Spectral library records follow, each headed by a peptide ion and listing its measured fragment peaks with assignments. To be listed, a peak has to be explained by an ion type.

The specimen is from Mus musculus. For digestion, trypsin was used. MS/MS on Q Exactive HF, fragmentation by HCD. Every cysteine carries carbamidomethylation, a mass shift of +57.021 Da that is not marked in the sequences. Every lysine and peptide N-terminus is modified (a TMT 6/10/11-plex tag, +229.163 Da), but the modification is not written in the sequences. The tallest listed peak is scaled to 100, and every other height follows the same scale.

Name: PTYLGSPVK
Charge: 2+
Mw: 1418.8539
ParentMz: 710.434
Mz: [136.076, 230.170, 277.155, 359.249, 376.275, 400.276, 410.259, 428.270, 475.342, 563.339, 572.397, 573.324, 591.334, 659.429, 676.422, 704.417, 716.450, 761.439, 820.475, 829.533, 848.472]
rel: [10, 100, 2, 2, 32, 2, 2, 19, 2, 15, 33, 6, 25, 9, 3, 15, 20, 14, 8, 7, 9]
ion: ["Imm-Y", "tag ion", "internal YL", "y(1)-NH3", "y(1)", "a(2)", "b(2)-H2O", "b(2)", "y(2)", "a(3)", "y(3)", "b(3)-H2O", "b(3)", "y(4)", "a(4)", "b(4)", "y(5)", "b(5)", "a(6)", "y(6)", "b(6)"]
Assignment confidence: 0.99

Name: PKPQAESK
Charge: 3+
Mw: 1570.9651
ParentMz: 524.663
Mz: [230.171, 342.744, 376.276, 426.200, 455.300, 463.308, 490.819, 592.351, 663.388, 774.421, 791.445, 888.500, 892.565]
rel: [100, 8, 11, 3, 4, 13, 3, 7, 9, 2, 3, 28, 6]
ion: ["tag ion", "b(2)^2", "y(1)", "internal PQAE", "b(4)^2", "y(2)", "b(5)^2", "y(3)", "y(4)", "y(5)-NH3", "y(5)", "y(6)", "b(4)-NH3"]
Assignment confidence: 0.99

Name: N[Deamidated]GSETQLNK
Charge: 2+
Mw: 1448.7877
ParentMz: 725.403
Mz: [230.170, 345.197, 374.224, 376.275, 402.218, 461.256, 473.293, 489.250, 490.319, 590.298, 600.283, 603.403, 618.294, 691.347, 701.330, 714.435, 719.341, 731.461, 819.403, 829.387, 832.508, 847.399, 932.486, 960.485, 1074.526, 1105.603]
rel: [100, 25, 2, 23, 10, 7, 2, 10, 17, 11, 2, 12, 21, 3, 6, 2, 12, 3, 7, 6, 7, 26, 2, 11, 7, 8]
ion: ["tag ion", "b(1)", "a(2)", "y(1)", "b(2)", "a(3)", "y(2)-NH3", "b(3)", "y(2)", "a(4)", "b(4)-H2O", "y(3)", "b(4)", "a(5)", "b(5)-H2O", "y(4)-NH3", "b(5)", "y(4)", "a(6)", "b(6)-H2O", "y(5)", "b(6)", "a(7)", "b(7)", "b(8)", "y(8)"]
Assignment confidence: 0.99

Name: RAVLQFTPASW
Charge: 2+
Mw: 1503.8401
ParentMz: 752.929
Mz: [120.081, 141.102, 159.092, 169.097, 171.113, 199.108, 205.097, 230.170, 238.119, 242.150, 256.129, 270.145, 274.118, 292.129, 399.263, 440.281, 442.207, 457.308, 460.219, 472.797, 514.317, 523.322, 528.382, 539.350, 556.377, 641.466, 652.435, 669.461, 769.525, 780.493, 797.519, 916.593, 927.559, 944.587, 1017.641, 1027.624, 1045.634]
rel: [82, 59, 38, 74, 10, 15, 100, 60, 12, 10, 62, 10, 13, 93, 64, 28, 6, 10, 17, 18, 30, 16, 13, 53, 12, 12, 42, 32, 19, 48, 62, 58, 11, 25, 73, 28, 15]
ion: ["Imm-F", "internal PA-CO", "Imm-W", "internal PA", "internal AV", "internal TP", "y(1)", "tag ion", "internal PAS-H2O", "internal LQ", "internal PAS", "internal TPA", "y(2)-H2O", "y(2)", "b(5)^2", "b(2)-NH3", "y(4)-H2O", "b(2)", "y(4)", "b(6)^2", "b(7)-H2O^2", "b(7)^2", "a(3)", "b(3)-NH3", "b(3)", "a(4)", "b(4)-NH3", "b(4)", "a(5)", "b(5)-NH3", "b(5)", "a(6)", "b(6)-NH3", "b(6)", "a(7)", "b(7)-H2O", "b(7)"]
Assignment confidence: 0.99

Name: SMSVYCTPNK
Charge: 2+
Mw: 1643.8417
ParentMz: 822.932
Mz: [136.076, 230.171, 317.202, 376.276, 448.243, 535.276, 587.373, 606.349, 634.343, 688.419, 797.409]
rel: [8, 100, 10, 12, 36, 28, 39, 7, 16, 9, 10]
ion: ["Imm-Y", "tag ion", "b(1)", "y(1)", "b(2)", "b(3)", "y(3)", "a(4)", "b(4)", "y(4)", "b(5)"]
Assignment confidence: 0.99